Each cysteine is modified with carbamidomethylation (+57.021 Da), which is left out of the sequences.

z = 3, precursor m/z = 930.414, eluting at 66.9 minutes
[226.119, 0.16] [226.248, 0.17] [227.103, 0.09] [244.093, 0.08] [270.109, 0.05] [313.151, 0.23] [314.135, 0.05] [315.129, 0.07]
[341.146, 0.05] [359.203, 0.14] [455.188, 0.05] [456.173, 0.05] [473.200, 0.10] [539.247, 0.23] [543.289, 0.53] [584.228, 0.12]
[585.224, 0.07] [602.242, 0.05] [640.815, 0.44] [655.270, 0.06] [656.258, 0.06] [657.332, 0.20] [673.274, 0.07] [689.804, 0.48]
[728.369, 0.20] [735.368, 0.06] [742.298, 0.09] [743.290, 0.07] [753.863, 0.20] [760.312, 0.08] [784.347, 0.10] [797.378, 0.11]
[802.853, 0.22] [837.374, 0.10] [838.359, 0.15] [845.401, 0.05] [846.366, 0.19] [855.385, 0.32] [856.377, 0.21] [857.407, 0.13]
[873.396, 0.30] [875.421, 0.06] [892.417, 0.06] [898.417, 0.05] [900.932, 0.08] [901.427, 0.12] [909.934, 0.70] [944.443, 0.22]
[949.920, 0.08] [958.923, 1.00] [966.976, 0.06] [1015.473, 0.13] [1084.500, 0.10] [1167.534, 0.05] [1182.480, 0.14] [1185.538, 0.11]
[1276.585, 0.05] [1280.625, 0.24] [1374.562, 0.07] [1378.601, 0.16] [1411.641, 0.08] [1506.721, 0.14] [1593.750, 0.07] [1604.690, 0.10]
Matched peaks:
y3 +PSR 359.20
y5 +PS 543.29
y6 +N 657.33
y7 +A 728.37
y8 +E 857.41
y9 +S 944.44
y10 +A 1015.47
y11 +S[+79.9663] 1182.48
y13 +PV 1378.60
y13++ 689.80
y15 +PE 1604.69
y15++ 802.85
y16++ +S 846.37
y18++ +PQ 958.92
b5 473.20
b6 +E 602.24
b7 +A 673.27
b8 +S 760.31
b9 +L 873.40
b12 +PQS 1185.54
b14 +PE 1411.64
y11-H3PO4 1084.50
y13-H3PO4 1280.63
y13-H3PO4++ 640.82
y15-H3PO4 1506.72
y15-H3PO4++ 753.86
y16-H3PO4 1593.75
y16-H3PO4++ 797.38
y18-H3PO4++ 909.93
y18-H2O++ 949.92
b3-H2O 270.11
b4-H2O 341.15
b5-H2O 455.19
b5-NH3 456.17
b6-H2O 584.23
b7-H2O 655.27
b7-NH3 656.26
b8-H2O 742.30
b8-NH3 743.29
b9-H2O 855.39
b12-H2O 1167.53
a9 845.40
int(PQ) 226.12
int(PE) 227.10
int(NE) 244.09
int(PQS) 313.15
int(SPE) 314.14
int(ANE) 315.13
int(PQSPE) 539.25
Candidates, best first: {"EASANEASLPQSPEPVS[+79.9663]ASEANPSPSR": "confident"}
PTMs: phosphorylation on S17 | Chemical formula: C111H178N33O49P | Calculated mass: 2788.2189 Da | Neutral mass: 2788.220 Da

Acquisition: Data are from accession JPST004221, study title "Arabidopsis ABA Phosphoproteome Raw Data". The sample originates from Arabidopsis thaliana. Recorded for this sample: strain: Col-0; genotype: wild type; material: root; treatment: abscisic acid (ABA); dose: 50 µM; time: 0 min; extract: phosphopeptide enrichment (HAMMOC). The protease here was trypsin. Spectra from Q Exactive, fragmentation method HCD.